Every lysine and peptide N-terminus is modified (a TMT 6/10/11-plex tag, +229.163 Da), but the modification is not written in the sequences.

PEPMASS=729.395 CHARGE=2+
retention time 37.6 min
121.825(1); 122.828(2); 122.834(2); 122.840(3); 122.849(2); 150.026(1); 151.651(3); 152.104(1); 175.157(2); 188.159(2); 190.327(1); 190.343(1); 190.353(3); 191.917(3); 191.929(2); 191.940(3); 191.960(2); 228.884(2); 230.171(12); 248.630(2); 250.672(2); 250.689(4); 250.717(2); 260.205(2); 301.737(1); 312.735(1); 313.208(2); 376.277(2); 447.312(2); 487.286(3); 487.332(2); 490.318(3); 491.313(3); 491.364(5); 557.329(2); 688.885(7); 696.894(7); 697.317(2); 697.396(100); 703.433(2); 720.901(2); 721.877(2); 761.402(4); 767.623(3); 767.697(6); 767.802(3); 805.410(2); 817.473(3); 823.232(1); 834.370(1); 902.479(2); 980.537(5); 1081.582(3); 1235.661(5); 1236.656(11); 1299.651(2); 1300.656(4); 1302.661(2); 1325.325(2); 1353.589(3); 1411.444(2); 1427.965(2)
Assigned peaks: y1 +K (376.277); y2 +N (490.318); y4 +NV (703.433); y5 +N (817.473); y6 +Y (980.537); y7 +T (1081.582); b5-CH4SO (805.410); p-CH4SO(2+) (697.396); cleaved tag (230.171)
Rank 1: M[+15.9949]TYNNVNK
Confidence: probable, 90%
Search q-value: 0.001 | Observed mass: 1456.775 Da | Order not fixed by the main ion series: N5-V6

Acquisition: The material is from Lacticaseibacillus rhamnosus. The protease used was trypsin. Fragmentation = HCD.